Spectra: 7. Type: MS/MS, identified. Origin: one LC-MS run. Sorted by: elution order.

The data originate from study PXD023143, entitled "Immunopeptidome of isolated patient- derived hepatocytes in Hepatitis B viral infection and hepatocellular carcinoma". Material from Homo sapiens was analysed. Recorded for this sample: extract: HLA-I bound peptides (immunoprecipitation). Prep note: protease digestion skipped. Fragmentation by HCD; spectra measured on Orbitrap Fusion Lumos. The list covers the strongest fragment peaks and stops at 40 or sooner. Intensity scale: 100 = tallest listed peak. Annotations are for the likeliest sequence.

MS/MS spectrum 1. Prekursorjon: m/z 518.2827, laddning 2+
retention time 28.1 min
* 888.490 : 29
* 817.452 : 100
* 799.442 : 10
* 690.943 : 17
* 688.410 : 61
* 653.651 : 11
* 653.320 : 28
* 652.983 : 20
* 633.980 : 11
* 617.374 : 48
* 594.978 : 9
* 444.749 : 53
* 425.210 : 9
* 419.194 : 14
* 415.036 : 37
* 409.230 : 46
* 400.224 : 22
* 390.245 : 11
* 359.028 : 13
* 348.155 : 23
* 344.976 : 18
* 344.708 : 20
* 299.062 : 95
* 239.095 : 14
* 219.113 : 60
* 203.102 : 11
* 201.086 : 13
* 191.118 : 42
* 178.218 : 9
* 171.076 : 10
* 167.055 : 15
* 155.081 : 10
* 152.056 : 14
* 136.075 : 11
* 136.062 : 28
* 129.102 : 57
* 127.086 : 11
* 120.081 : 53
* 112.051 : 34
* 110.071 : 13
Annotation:
  817.452 y7
  688.410 y6
  219.113 b2
  444.749 y8++
  120.081 imm. F
  617.374 y5
  409.230 y7++
  191.118 a2
  888.490 y8
  348.155 b3
  400.224 y7-H2O++
  344.708 y6++
  419.194 b4
  201.086 int. AE
  390.245 y3
  799.442 y7-H2O
Possible peptides: {"FAEAVQKSR": "confident, 99%"}
PTMs: none
Error: -0.0 ppm
From protein: Carbamoyl-phosphate synthase [ammonia], mitochondrial (CPS1, P31327)
Neutral mass: 1034.551 Da

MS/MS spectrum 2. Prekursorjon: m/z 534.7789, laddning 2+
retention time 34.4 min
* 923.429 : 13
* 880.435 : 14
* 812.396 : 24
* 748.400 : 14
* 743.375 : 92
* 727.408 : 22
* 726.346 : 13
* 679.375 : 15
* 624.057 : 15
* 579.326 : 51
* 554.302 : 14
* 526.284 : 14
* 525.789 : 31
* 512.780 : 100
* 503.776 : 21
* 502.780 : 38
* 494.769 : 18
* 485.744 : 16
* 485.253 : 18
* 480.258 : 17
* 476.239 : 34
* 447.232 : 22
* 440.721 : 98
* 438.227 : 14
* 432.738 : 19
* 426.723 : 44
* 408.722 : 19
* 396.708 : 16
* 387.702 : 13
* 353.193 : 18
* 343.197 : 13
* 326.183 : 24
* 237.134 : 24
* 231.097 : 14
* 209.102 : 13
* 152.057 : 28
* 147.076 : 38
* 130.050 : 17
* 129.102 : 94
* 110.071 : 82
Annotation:
  440.721 b7++
  743.375 b6
  110.071 imm. H
  502.780 parent-CH4SO++
  476.239 b8++
  326.183 y3
  812.396 y7
  679.375 b6-CH4SO
  748.400 y7-CH4SO
  880.435 b7
  726.346 b6-NH3
  923.429 y8-NH3
Possible peptides: {"KQM(+15.99)EPLHAV": "confident, 98%"}
PTMs: oxidation on M3
Error: -0.1 ppm
From protein: Na(+)/citrate cotransporter (SLC13A5, Q86YT5)
Neutral mass: 1067.543 Da

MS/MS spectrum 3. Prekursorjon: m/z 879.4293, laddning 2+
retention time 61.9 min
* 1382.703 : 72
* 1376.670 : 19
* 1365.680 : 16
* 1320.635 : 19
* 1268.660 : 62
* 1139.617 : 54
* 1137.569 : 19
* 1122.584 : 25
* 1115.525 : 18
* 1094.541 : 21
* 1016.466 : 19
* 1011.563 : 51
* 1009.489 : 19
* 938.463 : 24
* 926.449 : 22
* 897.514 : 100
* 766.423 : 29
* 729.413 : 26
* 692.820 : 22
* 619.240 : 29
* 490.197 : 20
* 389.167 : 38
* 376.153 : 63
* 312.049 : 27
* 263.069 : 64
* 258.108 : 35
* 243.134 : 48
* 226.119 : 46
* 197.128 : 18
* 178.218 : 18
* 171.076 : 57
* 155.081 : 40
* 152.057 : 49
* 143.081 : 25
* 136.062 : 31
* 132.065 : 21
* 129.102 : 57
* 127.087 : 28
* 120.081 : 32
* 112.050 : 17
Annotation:
  897.514 y8
  1382.703 y12
  263.069 b2
  376.153 b3
  1268.660 y11
  1139.617 y10
  1011.563 y9
  243.134 y2-H2O
  258.108 int. EQ
  619.240 b5
  1122.584 y10-NH3
  692.820 b12++
  490.197 b4
  1320.635 b12-CH4SO
  1365.680 y12-NH3
Possible peptides: {"M(+15.99)DLNEQNPRAQALEI": "confident, 99%"}
PTMs: oxidation on M1
Error: +1.5 ppm
From protein: Serum paraoxonase/lactonase 3 (PON3, Q15166)
Neutral mass: 1756.844 Da

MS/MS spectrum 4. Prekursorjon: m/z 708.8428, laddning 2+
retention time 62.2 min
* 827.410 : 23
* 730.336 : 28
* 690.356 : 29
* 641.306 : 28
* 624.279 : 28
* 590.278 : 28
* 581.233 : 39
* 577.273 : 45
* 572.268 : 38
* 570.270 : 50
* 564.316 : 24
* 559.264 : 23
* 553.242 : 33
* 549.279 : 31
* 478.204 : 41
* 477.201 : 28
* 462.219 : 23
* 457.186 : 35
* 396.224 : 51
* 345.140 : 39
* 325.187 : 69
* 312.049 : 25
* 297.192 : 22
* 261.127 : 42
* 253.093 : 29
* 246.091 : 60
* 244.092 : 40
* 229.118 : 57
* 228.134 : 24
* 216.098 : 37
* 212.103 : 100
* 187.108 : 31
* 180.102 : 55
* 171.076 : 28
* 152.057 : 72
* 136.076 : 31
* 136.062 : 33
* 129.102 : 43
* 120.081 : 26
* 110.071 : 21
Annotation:
  325.187 int. PNI
  246.091 b2
  229.118 y2-H2O
  396.224 int. PNIA
  570.270 b5
  345.140 int. TNE
  572.268 y5-H2O
  457.186 b4
  553.242 b5-NH3
  624.279 b6-NH3
  641.306 b6
  590.278 y5
  462.219 y4
  827.410 b8
Possible peptides: {"MNPNIASVQTNEV": "confident, 99%"}
PTMs: none
Error: -0.3 ppm
From protein: Carbamoyl-phosphate synthase [ammonia], mitochondrial (CPS1, P31327)
Neutral mass: 1415.671 Da

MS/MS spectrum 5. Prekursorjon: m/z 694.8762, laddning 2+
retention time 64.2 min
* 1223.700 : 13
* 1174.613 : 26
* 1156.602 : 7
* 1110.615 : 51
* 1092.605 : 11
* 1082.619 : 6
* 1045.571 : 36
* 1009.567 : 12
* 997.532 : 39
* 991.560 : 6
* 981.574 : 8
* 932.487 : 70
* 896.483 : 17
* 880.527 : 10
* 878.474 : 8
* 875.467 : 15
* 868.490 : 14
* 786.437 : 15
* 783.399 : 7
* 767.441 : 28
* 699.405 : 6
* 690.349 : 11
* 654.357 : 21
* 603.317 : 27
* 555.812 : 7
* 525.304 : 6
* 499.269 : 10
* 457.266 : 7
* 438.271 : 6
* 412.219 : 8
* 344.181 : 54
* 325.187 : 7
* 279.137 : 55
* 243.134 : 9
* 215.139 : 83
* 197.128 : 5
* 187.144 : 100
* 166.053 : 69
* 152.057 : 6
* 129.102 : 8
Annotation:
  187.144 a2
  215.139 b2
  932.487 y9
  166.053 y1
  279.137 y2
  344.181 b3
  1110.615 b11
  997.532 b10
  1045.571 y10
  603.317 y5
  1174.613 y11
  875.467 y8
  786.437 b8
  868.490 y9-CH4SO
  1223.700 b12
  1092.605 b11-H2O
  690.349 y6
  499.269 b10++
  243.134 int. LE
  412.219 int. SPNI
  981.574 y10-CH4SO
  457.266 b4
  325.187 int. PNI
  555.812 b11++
  1156.602 y11-H2O
  1082.619 a11
  699.405 b7
  438.271 int. PNII
  197.128 b2-H2O
Possible peptides: {"TLELGGKSPNIIM(+15.99)": "confident, 99%"}
PTMs: oxidation on M13
Error: -0.2 ppm
From protein: Aldehyde dehydrogenase, mitochondrial (ALDH2, P05091)
Neutral mass: 1387.738 Da

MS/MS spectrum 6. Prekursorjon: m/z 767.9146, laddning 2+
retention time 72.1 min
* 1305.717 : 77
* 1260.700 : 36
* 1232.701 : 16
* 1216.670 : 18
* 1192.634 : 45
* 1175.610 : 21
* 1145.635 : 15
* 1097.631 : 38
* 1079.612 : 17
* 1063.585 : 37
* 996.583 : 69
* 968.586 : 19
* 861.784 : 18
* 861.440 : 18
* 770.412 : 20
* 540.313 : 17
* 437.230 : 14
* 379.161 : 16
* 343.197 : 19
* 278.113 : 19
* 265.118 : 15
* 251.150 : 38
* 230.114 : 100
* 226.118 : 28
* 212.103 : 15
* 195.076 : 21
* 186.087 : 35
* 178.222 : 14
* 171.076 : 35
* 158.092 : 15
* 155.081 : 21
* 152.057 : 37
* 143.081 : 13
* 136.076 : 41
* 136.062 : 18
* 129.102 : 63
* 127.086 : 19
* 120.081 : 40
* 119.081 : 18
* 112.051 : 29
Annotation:
  230.114 b2
  1305.717 y12
  996.583 b9
  1192.634 y11
  136.076 imm. Y
  1097.631 b10
  1063.585 y10
  1260.700 b11
  186.087 int. NA
  1175.610 y11-NH3
  770.412 b7
  343.197 b3
  278.113 int. YN
  968.586 a9
  1079.612 b10-H2O
  540.313 b10-H2O++
  379.161 int. TYN
  1232.701 a11
  265.118 int. TY
  158.092 int. NA-CO
  212.103 b2-H2O
  143.081 y2-H2O
Possible peptides: {"TQLEAARLLTYNAA": "confident, 99%"}
PTMs: none
Error: -0.3 ppm
From protein: Short/branched chain specific acyl-CoA dehydrogenase, mitochondrial (ACADSB, P45954)
Neutral mass: 1533.815 Da

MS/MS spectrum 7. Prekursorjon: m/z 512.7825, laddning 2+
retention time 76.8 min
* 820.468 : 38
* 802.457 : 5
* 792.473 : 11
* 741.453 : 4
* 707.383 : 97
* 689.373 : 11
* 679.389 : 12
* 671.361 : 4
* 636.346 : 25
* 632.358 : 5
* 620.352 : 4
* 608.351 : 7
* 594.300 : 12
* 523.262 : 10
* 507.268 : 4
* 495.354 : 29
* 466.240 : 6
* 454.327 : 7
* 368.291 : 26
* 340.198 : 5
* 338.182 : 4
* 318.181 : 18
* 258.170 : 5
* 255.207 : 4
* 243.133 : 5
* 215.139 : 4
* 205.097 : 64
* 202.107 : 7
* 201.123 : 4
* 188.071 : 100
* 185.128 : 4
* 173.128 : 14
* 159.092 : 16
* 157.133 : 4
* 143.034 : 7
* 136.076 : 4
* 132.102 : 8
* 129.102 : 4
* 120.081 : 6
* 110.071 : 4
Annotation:
  707.383 b8
  205.097 y1
  820.468 b9
  636.346 b7
  318.181 y2
  159.092 imm. W
  173.128 a2
  679.389 a8
  689.373 b8-H2O
  792.473 a9
  523.262 b6
  608.351 a7
  466.240 b5
  802.457 b9-H2O
  110.071 imm. H
  338.182 b3
  201.123 b2
  185.128 int. LA
  157.133 int. LA-CO
Possible peptides: {"LSHGAGLALW": "confident, 99%"}
PTMs: none
Error: +0.3 ppm
From protein: Receptor-type tyrosine-protein phosphatase beta (PTPRB, P23467)
Neutral mass: 1023.550 Da